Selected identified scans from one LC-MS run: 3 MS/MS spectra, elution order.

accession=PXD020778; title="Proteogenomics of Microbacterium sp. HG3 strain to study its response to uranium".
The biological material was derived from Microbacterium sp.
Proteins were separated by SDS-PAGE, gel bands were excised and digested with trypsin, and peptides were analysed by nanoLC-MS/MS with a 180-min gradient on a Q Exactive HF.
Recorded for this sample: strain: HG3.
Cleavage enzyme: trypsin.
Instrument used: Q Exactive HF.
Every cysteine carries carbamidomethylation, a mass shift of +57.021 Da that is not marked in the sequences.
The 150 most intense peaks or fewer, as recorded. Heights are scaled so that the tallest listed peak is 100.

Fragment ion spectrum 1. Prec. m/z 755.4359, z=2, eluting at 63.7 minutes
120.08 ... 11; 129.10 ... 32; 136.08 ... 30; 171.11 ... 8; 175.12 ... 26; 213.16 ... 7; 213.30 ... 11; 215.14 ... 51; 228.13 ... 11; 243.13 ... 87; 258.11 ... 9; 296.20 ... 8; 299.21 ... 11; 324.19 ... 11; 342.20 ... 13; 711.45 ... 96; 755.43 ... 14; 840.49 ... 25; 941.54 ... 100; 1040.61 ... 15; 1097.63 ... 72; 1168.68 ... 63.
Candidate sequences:
1. ELVAGVTEPGIVVAR: 99%
Elemental formula: C67H116N18O21
Calculated monoisotopic mass: 1508.8562 Da
Explained intensity: 82%
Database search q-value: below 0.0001
Residues whose order the peaks leave open: E1-L2, P9-A14
Assignments: y1 = 175.12, y7 = 711.45, y8 = 840.49, y9 = 941.54, y10 = 1040.61, y11 = 1097.63, y12 = 1168.68, b2 = 243.13, b3 = 342.20, b3-H2O = 324.19, a2 = 215.14, VA internal = 171.11, LV internal = 213.16, VAG internal = 228.13

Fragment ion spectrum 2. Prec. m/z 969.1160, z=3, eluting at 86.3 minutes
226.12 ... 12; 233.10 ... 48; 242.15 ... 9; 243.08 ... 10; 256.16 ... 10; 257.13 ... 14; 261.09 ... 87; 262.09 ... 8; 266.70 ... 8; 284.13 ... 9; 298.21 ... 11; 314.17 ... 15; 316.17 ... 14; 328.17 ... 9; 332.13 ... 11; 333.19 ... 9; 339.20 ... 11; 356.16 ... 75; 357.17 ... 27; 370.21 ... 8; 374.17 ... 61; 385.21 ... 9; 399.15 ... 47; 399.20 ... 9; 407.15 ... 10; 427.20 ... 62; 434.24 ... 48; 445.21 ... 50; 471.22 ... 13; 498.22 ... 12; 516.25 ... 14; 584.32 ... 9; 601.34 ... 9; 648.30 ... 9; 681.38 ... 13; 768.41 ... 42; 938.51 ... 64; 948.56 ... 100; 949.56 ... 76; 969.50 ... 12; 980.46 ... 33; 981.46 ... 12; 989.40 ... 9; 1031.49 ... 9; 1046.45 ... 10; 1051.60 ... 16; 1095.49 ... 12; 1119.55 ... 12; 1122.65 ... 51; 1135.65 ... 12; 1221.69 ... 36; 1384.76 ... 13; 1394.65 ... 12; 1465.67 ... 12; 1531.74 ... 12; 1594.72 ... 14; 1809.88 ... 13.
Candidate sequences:
1. EMLALAGQPDADVEAALDDGRAM(+15.99)DTWK: 90%
Elemental formula: C122H193N33O45S2
Calculated monoisotopic mass: 2904.3270 Da
Explained intensity: 53%
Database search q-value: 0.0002
Residues whose order the peaks leave open: E1-M2, L5-V13, A16-D18, G20-D24, W26-K27
Assignments: y2 = 333.19, y3 = 434.24, y8 = 980.46, y9 = 1095.49, y12 = 1394.65, y13 = 1465.67, y14 = 1594.72, b2 = 261.09, b3 = 374.17, b4 = 445.21, y2-NH3 = 316.17, y9-CH4SO = 1031.49, b2-H2O = 243.08, b3-H2O = 356.16, b4-H2O = 427.20, a2 = 233.10, QP internal = 226.12, LAG internal = 242.15, ALA internal = 256.16, AGQ internal = 257.13, PDA internal = 284.13, LAL internal = 298.21, LAGQ internal = 370.21, EAAL internal = 385.21, PDAD internal = 399.15, PDADV internal = 498.22, b2 isotope = 262.09, y8 isotope = 981.46

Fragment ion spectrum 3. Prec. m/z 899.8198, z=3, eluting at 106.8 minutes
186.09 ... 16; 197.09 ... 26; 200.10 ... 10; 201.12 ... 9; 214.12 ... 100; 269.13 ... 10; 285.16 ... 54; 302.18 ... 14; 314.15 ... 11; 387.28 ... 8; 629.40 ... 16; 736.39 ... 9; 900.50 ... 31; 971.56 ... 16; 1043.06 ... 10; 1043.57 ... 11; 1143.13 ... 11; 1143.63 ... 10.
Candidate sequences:
1. VNAQSLGSGELLLESLDRADLEVLR: 90%
Elemental formula: C115H197N33O41
Calculated monoisotopic mass: 2696.4345 Da
Explained intensity: 83%
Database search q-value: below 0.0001
Residues whose order the peaks leave open: V1-N2, S5-L6, G7-D17, R18-D20, L21-E22, V23-R25
Assignments: y3 = 387.28, y5 = 629.40, y8 = 971.56, y19 2+ = 1043.06, y21 2+ = 1143.13, b2 = 214.12, b3 = 285.16, b2-NH3 = 197.09, NA internal = 186.09, AQ internal = 200.10, SL internal = 201.12, NAQ internal = 314.15, y19 2+ isotope = 1043.57, y21 2+ isotope = 1143.63